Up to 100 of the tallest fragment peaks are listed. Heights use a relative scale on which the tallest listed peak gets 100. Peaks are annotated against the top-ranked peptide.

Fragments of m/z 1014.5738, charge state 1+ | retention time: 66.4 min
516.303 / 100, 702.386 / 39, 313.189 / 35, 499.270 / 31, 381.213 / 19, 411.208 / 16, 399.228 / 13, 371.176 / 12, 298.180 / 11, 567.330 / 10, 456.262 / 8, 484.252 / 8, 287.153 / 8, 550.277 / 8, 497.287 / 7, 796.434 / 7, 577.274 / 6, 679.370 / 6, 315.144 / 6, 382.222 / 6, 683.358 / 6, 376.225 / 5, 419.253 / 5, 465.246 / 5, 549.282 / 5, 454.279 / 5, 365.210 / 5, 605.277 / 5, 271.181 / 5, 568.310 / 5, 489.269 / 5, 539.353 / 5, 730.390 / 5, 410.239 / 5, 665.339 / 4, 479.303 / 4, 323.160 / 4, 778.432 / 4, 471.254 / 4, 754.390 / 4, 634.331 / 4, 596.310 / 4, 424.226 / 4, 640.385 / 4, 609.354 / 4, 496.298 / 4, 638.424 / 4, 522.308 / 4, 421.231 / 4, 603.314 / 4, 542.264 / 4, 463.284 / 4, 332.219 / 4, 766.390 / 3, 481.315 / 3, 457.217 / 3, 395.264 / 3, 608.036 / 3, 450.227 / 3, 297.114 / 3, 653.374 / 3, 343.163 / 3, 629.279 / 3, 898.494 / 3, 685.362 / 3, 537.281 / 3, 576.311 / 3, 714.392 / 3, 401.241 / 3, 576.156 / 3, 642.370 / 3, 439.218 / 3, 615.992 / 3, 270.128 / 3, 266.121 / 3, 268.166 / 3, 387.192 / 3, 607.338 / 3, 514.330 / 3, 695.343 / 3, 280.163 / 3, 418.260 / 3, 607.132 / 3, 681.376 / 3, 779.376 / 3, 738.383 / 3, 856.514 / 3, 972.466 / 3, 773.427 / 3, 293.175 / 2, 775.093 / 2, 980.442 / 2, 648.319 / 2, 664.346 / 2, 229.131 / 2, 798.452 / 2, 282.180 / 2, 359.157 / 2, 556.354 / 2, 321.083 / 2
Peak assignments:
332.219	y3 +LTV
419.253	y4 +S
516.303	y5 +P
702.386	y6 +W
313.189	b3 +ALQ
499.270	b4 +W
683.358	b6 +PS
796.434	b7 +L
401.241	y4-H2O
665.339	b6-H2O
778.432	b7-H2O
280.163	internal-PSL-H2O
298.180	internal-PSL
371.176	internal-WPS
399.228	internal-PSLT
484.252	internal-WPSL
Best match: ALQWPSLTV - confident, 99%
Formula: C48H75N11O13 | Precursor mass error: +11.8 ppm | Matched intensity: 45% | Cleavages seen: 5 of 8 | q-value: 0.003 | From protein: Histone-binding protein RBBP7 (RBBP7, Q16576) | Position in protein: 38-46 | Organism: Homo sapiens | Measured neutral mass: 1013.567 Da | Order taken from the database: A1-Q3, T8-V9

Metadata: Species of origin: Homo sapiens. Recorded for this sample: material: pancreatic islets; clinical group: non-diabetic donor; treatment: none (untreated); extract: HLA class I-bound peptides (W6/32 immunoprecipitation). The experiment did not involve protease digestion of the sample. The mass spectrometer used for acquisition was timsTOF SCP.